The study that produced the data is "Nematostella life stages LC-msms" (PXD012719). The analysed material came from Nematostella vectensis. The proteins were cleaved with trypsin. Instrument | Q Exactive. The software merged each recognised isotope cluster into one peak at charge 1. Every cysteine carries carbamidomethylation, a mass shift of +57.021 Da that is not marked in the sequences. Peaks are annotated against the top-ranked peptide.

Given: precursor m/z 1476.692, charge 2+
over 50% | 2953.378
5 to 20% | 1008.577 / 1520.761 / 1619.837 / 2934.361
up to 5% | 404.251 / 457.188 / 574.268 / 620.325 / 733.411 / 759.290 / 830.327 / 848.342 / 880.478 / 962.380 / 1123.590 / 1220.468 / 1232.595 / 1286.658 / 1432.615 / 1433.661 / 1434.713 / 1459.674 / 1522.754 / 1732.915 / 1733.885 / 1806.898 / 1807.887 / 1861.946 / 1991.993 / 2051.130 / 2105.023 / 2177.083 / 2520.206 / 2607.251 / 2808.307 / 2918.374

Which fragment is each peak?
{"404.251": "y4", "620.325": "y6 +SE", "733.411": "y7 +L", "880.478": "y8 +F", "1008.577": "y9 +K", "1123.590": "y10 +D", "1286.658": "y11 +Y", "1520.761": "y13 +SF", "1619.837": "y14 +V", "1732.915": "y15 +I", "1861.946": "y16 +E", "2105.023": "y18 +NE", "2520.206": "y23", "2607.251": "y24 +S", "2808.307": "y27 +SGG", "848.342": "b11", "962.380": "b12 +N", "1220.468": "b14 +EE", "1432.615": "b16 +IV", "759.290": "b10-H2O", "830.327": "b11-H2O"}

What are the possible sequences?
SGSGGSGGTEANEEIVSFYDKFLSESVAK - almost certain

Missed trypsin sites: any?
Uncut after K21; total 1.

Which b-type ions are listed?
b11, b12, b14 and b16.